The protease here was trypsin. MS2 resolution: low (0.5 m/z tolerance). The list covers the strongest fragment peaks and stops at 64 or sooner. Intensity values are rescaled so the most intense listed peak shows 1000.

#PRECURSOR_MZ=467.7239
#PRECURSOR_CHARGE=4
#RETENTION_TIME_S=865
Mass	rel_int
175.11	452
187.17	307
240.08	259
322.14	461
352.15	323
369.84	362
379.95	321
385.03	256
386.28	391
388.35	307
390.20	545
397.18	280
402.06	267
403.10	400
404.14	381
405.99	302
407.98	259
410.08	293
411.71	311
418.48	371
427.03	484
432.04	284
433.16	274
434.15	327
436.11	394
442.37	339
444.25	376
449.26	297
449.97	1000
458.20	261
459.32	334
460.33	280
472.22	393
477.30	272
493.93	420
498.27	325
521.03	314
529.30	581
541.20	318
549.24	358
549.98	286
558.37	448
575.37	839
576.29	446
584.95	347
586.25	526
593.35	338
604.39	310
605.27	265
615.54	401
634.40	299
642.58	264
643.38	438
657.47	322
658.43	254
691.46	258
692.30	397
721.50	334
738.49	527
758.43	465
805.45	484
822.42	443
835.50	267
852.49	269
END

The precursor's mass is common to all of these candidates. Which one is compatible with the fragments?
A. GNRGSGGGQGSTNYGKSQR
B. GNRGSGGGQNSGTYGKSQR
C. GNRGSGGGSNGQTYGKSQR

Answer: A, GNRGSGGGQGSTNYGKSQR. Counting the matched b and y ions gives 20 for A, 15 for B and 14 for C.

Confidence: 99%
Annotation: 175.11 = y1, 322.14 = b8++, 386.28 = b9++, 390.20 = y3, 449.26 = b11-H2O++, 458.20 = b11++, 472.22 = b5, 477.30 = y8++, 521.03 = y9++, 529.30 = b6, 549.24 = y10++, 575.37 = y5, 586.25 = b7, 643.38 = b8, 738.49 = y6, 835.50 = y7-NH3, 852.49 = y7